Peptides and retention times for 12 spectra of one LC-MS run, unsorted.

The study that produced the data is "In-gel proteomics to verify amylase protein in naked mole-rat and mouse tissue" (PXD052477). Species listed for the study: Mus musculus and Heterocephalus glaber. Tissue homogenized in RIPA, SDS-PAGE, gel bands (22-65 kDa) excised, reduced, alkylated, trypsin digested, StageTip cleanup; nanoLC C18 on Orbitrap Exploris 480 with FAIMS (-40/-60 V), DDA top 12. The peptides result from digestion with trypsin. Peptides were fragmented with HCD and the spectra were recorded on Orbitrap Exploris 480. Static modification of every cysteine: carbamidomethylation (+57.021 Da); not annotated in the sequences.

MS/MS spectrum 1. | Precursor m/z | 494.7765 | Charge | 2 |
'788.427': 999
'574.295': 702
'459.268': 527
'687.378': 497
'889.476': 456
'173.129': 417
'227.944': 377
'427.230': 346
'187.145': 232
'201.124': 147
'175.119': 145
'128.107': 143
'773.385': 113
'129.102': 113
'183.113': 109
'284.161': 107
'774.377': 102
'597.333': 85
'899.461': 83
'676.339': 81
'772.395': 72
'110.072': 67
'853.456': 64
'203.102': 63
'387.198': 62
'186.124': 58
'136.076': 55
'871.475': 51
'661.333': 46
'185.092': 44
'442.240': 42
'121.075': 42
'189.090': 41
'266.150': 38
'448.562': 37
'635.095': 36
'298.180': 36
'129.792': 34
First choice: VTTLDNGLR [99%]
Fragment ions: a2 173.129, y1 175.119, b2-H2O 183.113, int. TT-H2O 185.092, b2 201.124, int. TT 203.102, b3-H2O 284.161, y4-NH3 442.240, y4 459.268, y5 574.295, y6 687.378, y7 788.427, y8 889.476
tR = 25.9 min

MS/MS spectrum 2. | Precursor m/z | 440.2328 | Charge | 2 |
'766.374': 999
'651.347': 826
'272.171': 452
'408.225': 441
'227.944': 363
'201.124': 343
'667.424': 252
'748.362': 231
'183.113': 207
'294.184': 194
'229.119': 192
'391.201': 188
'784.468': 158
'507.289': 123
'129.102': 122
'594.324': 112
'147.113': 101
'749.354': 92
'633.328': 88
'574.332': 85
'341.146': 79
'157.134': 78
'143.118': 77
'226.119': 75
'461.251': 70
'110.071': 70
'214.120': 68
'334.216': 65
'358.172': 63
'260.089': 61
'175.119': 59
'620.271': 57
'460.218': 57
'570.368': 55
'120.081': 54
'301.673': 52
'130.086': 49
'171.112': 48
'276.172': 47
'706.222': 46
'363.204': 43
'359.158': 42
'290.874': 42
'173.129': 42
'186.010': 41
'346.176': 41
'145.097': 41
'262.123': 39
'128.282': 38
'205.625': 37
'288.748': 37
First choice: LDGSVNFK [99%]
Fragment ions: Imm-F 120.081, y1-H2O 129.102, y1-NH3 130.086, y1 147.113, a2 201.124, int. VN 214.120, b2 229.119, int. DGS 260.089, y2-H2O 276.172, y2 294.184, int. GSVN 358.172, int. DGSV 359.158, y3-NH3 391.201, y3 408.225, y4 507.289, y5 594.324, y6-H2O 633.328, y6 651.347, y7-H2O 748.362, y7-NH3 749.354, y7 766.374
tR = 26.4 min

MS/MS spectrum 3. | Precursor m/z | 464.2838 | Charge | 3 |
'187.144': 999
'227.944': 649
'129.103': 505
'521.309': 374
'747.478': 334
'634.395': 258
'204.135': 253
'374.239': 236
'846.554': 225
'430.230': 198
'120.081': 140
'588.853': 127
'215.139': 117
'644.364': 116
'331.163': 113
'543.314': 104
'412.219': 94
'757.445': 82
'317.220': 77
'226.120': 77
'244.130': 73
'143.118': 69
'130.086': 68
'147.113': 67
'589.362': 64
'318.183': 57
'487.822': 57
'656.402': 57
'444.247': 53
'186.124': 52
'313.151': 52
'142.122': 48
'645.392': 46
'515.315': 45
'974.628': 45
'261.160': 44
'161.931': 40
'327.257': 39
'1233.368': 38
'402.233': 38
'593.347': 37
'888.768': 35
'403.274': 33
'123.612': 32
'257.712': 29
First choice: TLSDKVLLFGLGK [99%]
Fragment ions: Imm-F 120.081, y1-H2O 129.103, y1-NH3 130.086, y1 147.113, y2-H2O 186.124, a2 187.144, y2 204.135, b2 215.139, int. DK 244.130, y5++ 261.160, int. SDK-H2O 313.151, y3 317.220, int. LFG 318.183, int. SDK 331.163, y4 374.239, int. SDKV 430.230, int. LSDK 444.247, y9++ 487.822, y5 521.309, y11++ 588.853, y6 634.395, b6 644.364, y12++ 645.392, y7 747.478, b7 757.445, y8 846.554, y9 974.628
tR = 46.0 min

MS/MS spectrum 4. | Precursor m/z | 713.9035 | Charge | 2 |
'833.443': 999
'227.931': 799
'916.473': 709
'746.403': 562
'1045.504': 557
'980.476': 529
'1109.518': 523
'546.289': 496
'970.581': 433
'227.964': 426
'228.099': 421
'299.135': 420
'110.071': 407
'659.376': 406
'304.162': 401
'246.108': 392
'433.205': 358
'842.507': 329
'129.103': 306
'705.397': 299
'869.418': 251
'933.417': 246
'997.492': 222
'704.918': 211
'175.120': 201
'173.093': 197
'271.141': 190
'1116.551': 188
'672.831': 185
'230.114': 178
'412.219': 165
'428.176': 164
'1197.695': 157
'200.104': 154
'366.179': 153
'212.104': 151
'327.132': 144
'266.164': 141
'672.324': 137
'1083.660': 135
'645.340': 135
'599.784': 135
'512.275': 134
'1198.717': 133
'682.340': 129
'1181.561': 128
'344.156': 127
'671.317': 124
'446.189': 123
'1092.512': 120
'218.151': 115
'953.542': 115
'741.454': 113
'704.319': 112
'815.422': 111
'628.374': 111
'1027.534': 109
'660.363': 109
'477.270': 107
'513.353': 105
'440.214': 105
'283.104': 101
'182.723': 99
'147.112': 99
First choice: QTNIQTLDRPIK [99%]
Fragment ions: y1-H2O 129.103, y1 147.112, b2-H2O 212.104, b2 230.114, b3-NH3 327.132, b3 344.156, b4-NH3 440.214, y8-NH3++ 477.270, y4 513.353, y5 628.374, prec-NH3++ 705.397, y6 741.454, y7 842.507, y8-NH3 953.542, y8 970.581, y9 1083.660, y10 1197.695
Likely also present: SGTAEM[Oxidation]SSILEER (2+), giving y1 175.120, b3 246.108, y2 304.162, y3 433.205, b5 446.189, y4 546.289, y5 659.376, y6 746.403, y8 980.476, y9 1109.518
tR = 28.4 min

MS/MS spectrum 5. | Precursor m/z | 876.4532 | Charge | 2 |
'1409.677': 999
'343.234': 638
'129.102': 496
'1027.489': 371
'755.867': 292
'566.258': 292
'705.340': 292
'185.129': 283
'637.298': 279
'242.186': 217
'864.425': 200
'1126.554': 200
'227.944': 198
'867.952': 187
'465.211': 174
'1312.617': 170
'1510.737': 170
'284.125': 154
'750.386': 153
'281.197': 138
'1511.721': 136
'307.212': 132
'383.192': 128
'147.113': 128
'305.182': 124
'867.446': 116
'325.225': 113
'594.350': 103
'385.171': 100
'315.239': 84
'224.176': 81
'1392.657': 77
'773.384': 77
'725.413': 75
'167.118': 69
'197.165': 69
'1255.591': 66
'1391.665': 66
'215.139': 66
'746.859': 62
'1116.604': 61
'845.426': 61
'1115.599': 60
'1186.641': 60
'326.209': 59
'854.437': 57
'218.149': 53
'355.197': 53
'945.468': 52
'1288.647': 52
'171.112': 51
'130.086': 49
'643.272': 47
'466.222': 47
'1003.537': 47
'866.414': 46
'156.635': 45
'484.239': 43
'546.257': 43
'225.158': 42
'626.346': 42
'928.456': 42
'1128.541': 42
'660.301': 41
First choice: KLTPGEVYNLATCSAK [99%]
Fragment ions: y1-H2O 129.102, y1-NH3 130.086, y1 147.113, int. LA 185.129, int. LT 215.139, y2 218.149, b2-H2O 224.176, b2-NH3 225.158, b2 242.186, int. PGE 284.125, y3 305.182, a3 315.239, b3-H2O 325.225, b3-NH3 326.209, b3 343.234, int. PGEV 383.192, int. TPGE 385.171, y4 465.211, int. PGEVY 546.257, y5 566.258, b6 626.346, y6 637.298, int. PGEVYN 660.301, y13++ 705.340, b7 725.413, y14-H2O++ 746.859, y7 750.386, y14++ 755.867, y8 864.425, prec-H2O++ 867.446, prec-NH3++ 867.952, y9 1027.489, b10 1115.599, b10 isotope 1116.604, y10 1126.554, b11 1186.641, y11 1255.591, y12 1312.617, y13-H2O 1391.665, y13-NH3 1392.657, y13 1409.677, y14 1510.737
tR = 38.6 min

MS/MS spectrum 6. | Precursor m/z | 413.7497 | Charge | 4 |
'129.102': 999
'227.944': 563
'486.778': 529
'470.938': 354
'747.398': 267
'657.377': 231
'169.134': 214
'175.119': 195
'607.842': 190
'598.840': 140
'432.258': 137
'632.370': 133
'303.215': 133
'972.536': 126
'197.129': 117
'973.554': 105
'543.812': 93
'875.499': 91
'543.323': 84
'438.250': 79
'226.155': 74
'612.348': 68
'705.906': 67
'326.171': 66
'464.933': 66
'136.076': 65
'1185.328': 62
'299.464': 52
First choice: IKPVELPKDSLEKR [99%]
Fragment ions: int. PV-CO 169.134, y1 175.119, int. PV 197.129, int. KP 226.155, y2 303.215, int. PVE 326.171, y3 432.258, y7++ 438.250, y12+++ 470.938, y8++ 486.778, y9++ 543.323, y10-H2O++ 598.840, y10++ 607.842, y5 632.370, y11++ 657.377, y12++ 705.906, y6 747.398, y7 875.499
tR = 28.1 min

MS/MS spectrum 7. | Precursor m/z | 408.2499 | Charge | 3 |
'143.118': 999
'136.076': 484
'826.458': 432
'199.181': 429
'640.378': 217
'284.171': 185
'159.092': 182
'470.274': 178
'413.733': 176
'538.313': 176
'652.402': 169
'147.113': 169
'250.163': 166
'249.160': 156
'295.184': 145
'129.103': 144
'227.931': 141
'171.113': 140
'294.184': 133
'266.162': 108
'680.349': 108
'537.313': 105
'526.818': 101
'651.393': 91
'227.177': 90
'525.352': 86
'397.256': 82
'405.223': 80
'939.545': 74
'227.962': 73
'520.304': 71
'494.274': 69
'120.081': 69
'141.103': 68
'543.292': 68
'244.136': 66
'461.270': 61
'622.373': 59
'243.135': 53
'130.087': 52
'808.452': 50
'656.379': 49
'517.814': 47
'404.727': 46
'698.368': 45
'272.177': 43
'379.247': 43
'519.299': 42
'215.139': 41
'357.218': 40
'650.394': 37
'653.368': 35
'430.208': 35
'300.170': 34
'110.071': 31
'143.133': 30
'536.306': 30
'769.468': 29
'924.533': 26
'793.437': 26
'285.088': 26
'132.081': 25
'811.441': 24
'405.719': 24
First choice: GILLWDKIHK [99%]
Fragment ions: Imm-H 110.071, y1-H2O 129.103, y1-NH3 130.087, a2 143.118, y1 147.113, Imm-W 159.092, b2 171.113, int. IL-CO 199.181, int. IL 227.177, y2-H2O 266.162, int. LW-CO 272.177, y2 284.171, int. LW 300.170, y3-H2O 379.247, y3 397.256, y6-H2O++ 404.727, y6-NH3++ 405.223, y6++ 413.733, int. WDK 430.208, y7-H2O++ 461.270, y7++ 470.274, int. DKIH 494.274, y8-H2O++ 517.814, y4 525.352, y8++ 526.818, int. LWDK 543.292, y5-H2O 622.373, y5 640.378, y6-H2O 808.452, y6 826.458, y7 939.545
tR = 39.9 min

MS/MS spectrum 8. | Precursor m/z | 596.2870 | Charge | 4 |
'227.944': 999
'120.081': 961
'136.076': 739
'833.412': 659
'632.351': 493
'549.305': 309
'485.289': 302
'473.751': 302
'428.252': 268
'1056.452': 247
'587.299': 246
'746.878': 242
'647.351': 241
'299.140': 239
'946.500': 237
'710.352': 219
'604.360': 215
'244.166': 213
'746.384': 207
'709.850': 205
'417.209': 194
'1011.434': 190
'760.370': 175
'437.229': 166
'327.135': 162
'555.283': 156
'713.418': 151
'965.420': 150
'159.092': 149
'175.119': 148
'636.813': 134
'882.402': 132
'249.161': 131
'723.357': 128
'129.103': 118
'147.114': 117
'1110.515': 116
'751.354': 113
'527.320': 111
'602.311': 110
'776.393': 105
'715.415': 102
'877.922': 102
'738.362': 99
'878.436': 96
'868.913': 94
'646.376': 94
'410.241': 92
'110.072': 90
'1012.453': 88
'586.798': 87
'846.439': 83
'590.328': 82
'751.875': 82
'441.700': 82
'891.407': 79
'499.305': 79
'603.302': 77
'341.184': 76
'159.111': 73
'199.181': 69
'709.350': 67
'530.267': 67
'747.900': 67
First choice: WLHIGCDEVYYLGEGEASKR [99%]
Fragment ions: Imm-H 110.072, Imm-Y 136.076, Imm-W 159.092, y1 175.119, y8++ 417.209, b3 437.229, b7++ 441.700, y9++ 473.751, y10++ 555.283, y5 590.328, y11++ 636.813, y6 647.351, y7 776.393, y8 833.412, b7 882.402, y9 946.500, b8 1011.434, b9 1110.515
tR = 42.8 min

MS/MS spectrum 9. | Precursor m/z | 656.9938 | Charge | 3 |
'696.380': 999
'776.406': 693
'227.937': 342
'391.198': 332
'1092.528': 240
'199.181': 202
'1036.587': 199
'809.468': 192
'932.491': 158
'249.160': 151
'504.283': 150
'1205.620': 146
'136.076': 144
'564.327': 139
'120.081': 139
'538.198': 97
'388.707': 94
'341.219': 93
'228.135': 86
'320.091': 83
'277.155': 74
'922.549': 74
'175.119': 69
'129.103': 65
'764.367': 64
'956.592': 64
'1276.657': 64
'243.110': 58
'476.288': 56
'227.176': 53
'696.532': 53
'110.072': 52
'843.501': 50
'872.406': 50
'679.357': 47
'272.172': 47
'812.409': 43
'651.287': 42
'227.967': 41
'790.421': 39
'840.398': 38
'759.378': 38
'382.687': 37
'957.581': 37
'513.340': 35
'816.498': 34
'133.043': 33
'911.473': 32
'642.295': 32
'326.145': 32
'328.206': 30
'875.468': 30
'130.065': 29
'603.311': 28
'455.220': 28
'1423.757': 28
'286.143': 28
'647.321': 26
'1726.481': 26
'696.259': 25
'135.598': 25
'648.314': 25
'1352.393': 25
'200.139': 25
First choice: ILDGM[Oxidation]FAICGVPDNKFR [99%]
Fragment ions: Imm-F 120.081, Imm-C(cam) 133.043, y1 175.119, a2 199.181, b2 227.176, int. LDG 286.143, int. DGM[Oxidation] 320.091, y6++ 388.707, y4 564.327, y10++ 603.311, y5 679.357, y6-NH3 759.378, b7 764.367, y6 776.406, y7 875.468, y8 932.491, y9 1092.528, y10 1205.620, y11 1276.657
tR = 43.1 min

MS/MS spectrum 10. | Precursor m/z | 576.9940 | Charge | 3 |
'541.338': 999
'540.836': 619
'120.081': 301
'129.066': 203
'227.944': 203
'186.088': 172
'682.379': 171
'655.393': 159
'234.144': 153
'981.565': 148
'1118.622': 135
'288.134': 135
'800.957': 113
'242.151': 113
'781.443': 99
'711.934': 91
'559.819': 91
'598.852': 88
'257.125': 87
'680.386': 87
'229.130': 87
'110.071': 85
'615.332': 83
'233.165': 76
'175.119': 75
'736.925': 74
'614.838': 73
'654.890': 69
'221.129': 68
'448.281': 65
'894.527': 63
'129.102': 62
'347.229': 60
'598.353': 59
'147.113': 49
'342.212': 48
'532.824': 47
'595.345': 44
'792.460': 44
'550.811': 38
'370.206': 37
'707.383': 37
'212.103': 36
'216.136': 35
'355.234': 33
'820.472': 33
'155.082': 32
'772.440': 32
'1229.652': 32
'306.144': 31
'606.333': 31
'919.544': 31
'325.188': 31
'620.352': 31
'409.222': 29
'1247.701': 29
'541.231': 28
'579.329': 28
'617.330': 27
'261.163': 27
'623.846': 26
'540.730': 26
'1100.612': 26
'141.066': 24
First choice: GAGALLQHSLVSFTLSK [99%]
Fragment ions: Imm-H 110.071, Imm-F 120.081, b2 129.066, y1-H2O 129.102, y1 147.113, b3 186.088, y2-H2O 216.136, a4 229.130, y2 234.144, int. LQ 242.151, b4 257.125, a5 342.212, y3 347.229, int. LLQ 355.234, b5 370.206, b9-H2O++ 409.222, y4 448.281, y10-H2O++ 550.811, y10++ 559.819, y5 595.345, y11-H2O++ 614.838, y11-NH3++ 615.332, y11++ 623.846, y12++ 680.386, y6 682.379, y13++ 736.925, y14++ 772.440, y7 781.443, y15++ 800.957, y8 894.527, y9 981.565, y10-H2O 1100.612, y10 1118.622, y11-NH3 1229.652
tR = 46.6 min

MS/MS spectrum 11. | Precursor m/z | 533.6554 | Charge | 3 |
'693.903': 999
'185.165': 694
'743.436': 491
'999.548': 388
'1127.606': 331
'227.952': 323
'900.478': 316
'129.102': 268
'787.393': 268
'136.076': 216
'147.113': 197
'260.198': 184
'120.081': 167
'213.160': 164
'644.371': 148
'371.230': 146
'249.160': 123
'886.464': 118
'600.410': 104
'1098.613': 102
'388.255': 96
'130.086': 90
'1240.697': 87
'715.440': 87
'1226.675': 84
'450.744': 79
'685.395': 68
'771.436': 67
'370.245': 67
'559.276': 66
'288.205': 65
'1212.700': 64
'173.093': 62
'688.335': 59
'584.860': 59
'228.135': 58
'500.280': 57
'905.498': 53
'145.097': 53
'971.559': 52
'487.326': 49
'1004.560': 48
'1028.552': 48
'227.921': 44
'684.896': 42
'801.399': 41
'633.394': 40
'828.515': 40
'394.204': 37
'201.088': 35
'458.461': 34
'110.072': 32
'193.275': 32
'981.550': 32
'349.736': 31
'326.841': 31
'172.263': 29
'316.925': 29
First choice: IVVSRSEIDLVQIK [99%]
Fragment ions: y1-H2O 129.102, y1-NH3 130.086, y1 147.113, a2 185.165, b2 213.160, int. VQ 228.135, y2 260.198, y3-H2O 370.245, y3-NH3 371.230, y3 388.255, y4 487.326, b9++ 500.280, y5 600.410, y11++ 644.371, y12-H2O++ 684.896, y12-NH3++ 685.395, y12++ 693.903, y6 715.440, y13++ 743.436, b7 771.436, y7 828.515, a9 971.559, b9-H2O 981.550, b9 999.548
tR = 41.5 min

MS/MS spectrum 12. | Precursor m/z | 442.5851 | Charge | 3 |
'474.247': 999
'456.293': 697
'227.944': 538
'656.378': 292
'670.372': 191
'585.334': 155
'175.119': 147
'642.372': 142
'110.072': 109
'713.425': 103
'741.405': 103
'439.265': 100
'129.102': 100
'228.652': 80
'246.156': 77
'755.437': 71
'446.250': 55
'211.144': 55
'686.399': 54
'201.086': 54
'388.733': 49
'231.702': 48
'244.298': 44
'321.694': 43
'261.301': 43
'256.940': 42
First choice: RYPGPVAEPLAR [99%]
Fragment ions: y1 175.119, int. AE 201.086, int. PL 211.144, y4++ 228.652, y2 246.156, y4-NH3 439.265, y9-H2O++ 446.250, y4 456.293, b4 474.247, y5 585.334, a6 642.372, y6 656.378, b6 670.372, b7 741.405, y7 755.437
tR = 30.1 min